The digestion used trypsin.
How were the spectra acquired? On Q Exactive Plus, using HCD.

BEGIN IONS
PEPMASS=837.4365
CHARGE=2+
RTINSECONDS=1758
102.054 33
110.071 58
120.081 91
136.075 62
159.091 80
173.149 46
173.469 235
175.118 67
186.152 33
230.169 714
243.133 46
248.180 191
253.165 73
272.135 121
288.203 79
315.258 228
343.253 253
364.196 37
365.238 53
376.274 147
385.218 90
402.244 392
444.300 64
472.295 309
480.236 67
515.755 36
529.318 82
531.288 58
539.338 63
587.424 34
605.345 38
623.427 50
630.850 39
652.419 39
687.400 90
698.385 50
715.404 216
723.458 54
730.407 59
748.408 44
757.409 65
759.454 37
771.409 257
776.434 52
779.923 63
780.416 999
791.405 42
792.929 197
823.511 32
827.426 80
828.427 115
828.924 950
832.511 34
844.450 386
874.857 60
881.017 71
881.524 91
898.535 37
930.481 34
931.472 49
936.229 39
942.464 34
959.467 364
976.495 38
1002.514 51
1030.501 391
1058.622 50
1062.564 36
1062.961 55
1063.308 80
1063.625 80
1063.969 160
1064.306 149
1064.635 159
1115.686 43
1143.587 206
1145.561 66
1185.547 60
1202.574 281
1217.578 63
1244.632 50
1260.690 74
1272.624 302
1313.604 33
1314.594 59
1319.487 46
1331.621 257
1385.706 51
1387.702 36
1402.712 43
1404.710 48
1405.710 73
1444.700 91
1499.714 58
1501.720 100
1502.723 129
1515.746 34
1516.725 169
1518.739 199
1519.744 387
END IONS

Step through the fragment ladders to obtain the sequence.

Neutral precursor mass: 1672.858 Da, from m/z 837.4365 at charge 2+.

The y-ion series, read from the C-terminus, with a start of 19.018 (water plus a proton):
y? 402.244: +383.226 = a stretch of undetermined residues
y? 531.288: +129.044 = E
y? 844.450: +313.162 = a stretch of undetermined residues
y? 1145.561: +301.111 = a gap that could be D + W
y? 1202.574: +57.013 = G
y? 1331.621: +129.047 = E
From the last y ion up to MH+: 342.24 = L/I with the terminal +229.16

Beginning at a proton (1.007), read the b ions from the N-terminus:
b1 343.253: +342.246 = L/I with the terminal +229.16
b2 472.295: +129.042 = E
b3 529.318: +57.023 = G
b4 715.404: +186.086 = W
b6 959.467: +244.063 = a gap that could be D + E
b7 1030.501: +71.034 = A
b8 1143.587: +113.086 = L/I
b9 1272.624: +129.037 = E
b10 1385.706: +113.082 = L/I
Gap from the last b ion to MH+ - H2O: 270.15 = a gap that could be N + R

Across the two ladders, b 715.404 to the complement of y 844.450: 115.02 = D
Across the two ladders, b 959.467 to the complement of y 844.450: 129.04 = E

Putting the steps together: [+229.1629]-LEGWDEALEL<270.15>. This is not a full sequence. Read L as L or I.

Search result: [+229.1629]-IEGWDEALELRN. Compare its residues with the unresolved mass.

RN weighs 270.144, for the gap of 270.15.
The peptide's calculated mass is 1672.862 Da.

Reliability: 0.99
Interpreted peaks: 402.244 is y(3)+ | 531.288 is y(4)+ | 844.450 is y(7)+ | 480.236 is y(8)++ | 1145.561 is y(9)+ | 1202.574 is y(10)+ | 1331.621 is y(11)+ | 343.253 is b(1)+ | 472.295 is b(2)+ | 529.318 is b(3)+ | 715.404 is b(4)+ | 959.467 is b(6)+ | 1030.501 is b(7)+ | 1143.587 is b(8)+ | 1272.624 is b(9)+ | 1385.706 is b(10)+ | 771.409 is b(11)++ | 272.135 is y(2)-NH3+ | 385.218 is y(3)-NH3+ | 698.385 is y(6)-NH3+ | 827.426 is y(7)-NH3+ | 1185.547 is y(10)-NH3+ | 1313.604 is y(11)-H2O+ | 1314.594 is y(11)-NH3+ | 315.258 is a(1)+ | 444.300 is a(2)+ | 687.400 is a(4)+ | 931.472 is a(6)+ | 1244.632 is a(9)+ | 828.427 is parent-H2O++ | 828.924 is parent-NH3++ | 243.133 is internal LE | 102.054 is imm(E) | 159.091 is imm(W) | 230.169 is cleaved tag